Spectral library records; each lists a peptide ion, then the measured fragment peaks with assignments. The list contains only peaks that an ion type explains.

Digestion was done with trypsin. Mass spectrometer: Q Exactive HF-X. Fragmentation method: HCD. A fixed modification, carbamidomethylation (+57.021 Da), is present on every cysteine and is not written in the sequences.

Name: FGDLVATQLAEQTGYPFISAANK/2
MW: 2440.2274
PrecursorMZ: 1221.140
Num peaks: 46
120.0827 6 immonium F
129.1043 6 y1-H2O
147.1147 5 y1
213.1631 4 LV internal
230.1169 5 TQ internal
244.1305 3 y2-NH3
245.1322 4 PF internal
261.1596 17 y2
286.1439 7 GDL internal
301.1555 5 ATQ internal
320.1288 35 b3
332.1979 17 y3
358.2182 4 PFI internal
385.2131 10 GDLV internal
403.2358 19 y4
405.2195 17 a4
414.2419 7 ATQL internal
419.1963 6 TGYP internal
433.2144 22 b4
490.2697 62 y5
532.2844 19 b5
587.3306 5 PFISAA internal
686.3614 9 b7-H2O
704.3712 7 b7
750.4272 4 y7
814.4208 11 b8-H2O
829.4633 4 y8-H2O
830.4551 7 y8-NH3
832.4336 12 b8
847.4784 100 y8
927.5073 9 b9-H2O
945.5164 13 b9
998.5459 6 b10-H2O
1010.5415 12 y9
1016.5577 7 b10
1067.5684 29 y10
1145.6022 5 b11
1168.6167 26 y11
1279.6514 8 y12-NH3
1296.6761 12 y12
1407.6993 4 y13-H2O
1425.7222 20 y13
1496.7593 30 y14
1609.8423 13 y15
1737.9100 5 y16
1838.9602 7 y17
Probability: 0.99

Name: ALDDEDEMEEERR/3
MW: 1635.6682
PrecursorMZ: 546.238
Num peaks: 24
102.0570 4 immonium E
157.1359 67 a2
175.1217 11 y1
185.1313 16 b2
201.1261 3 LD-CO internal
229.1213 2 LD internal
231.0652 3 DD internal
245.0801 2 DE internal
331.2245 6 y2
360.1085 2 DDE internal
425.2043 5 y6++
460.2684 3 y3
480.7205 2 y7-H2O++
489.7263 18 y7++
572.2890 7 y4-NH3
602.7554 3 y9-H2O++
611.7622 21 y9++
669.2766 30 y10++
701.3264 2 y5-NH3
717.7854 5 y11-H2O++
718.2741 5 y11-NH3++
726.7911 100 y11++
783.3364 8 y12++
832.3706 3 y6-NH3
Probability: 0.99

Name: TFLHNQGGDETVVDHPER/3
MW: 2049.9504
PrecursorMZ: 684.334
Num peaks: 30
110.0732 66 immonium H
175.1213 23 y1
221.1317 40 a2
249.1272 40 b2
251.1544 12 LH internal
269.6435 26 y4++
376.6932 32 y6++
401.2203 73 y3
426.2281 16 y7++
485.7293 13 b9++
499.2751 14 b4
538.2806 100 y4
550.2535 13 b10++
563.9323 45 y15+++
591.7714 21 b11-H2O++
600.7760 17 b11++
601.6278 25 y16+++
653.3087 58 y5
678.3308 20 prec-H2O+++
678.6632 28 prec-NH3+++
741.3755 11 b6
752.3786 82 y6
776.8636 26 y14++
845.3952 22 y15++
851.4529 26 y7
952.4923 18 y8
970.4471 15 b9
1099.4995 18 b10
1182.5339 19 b11-H2O
1200.5498 16 b11
Probability: 0.99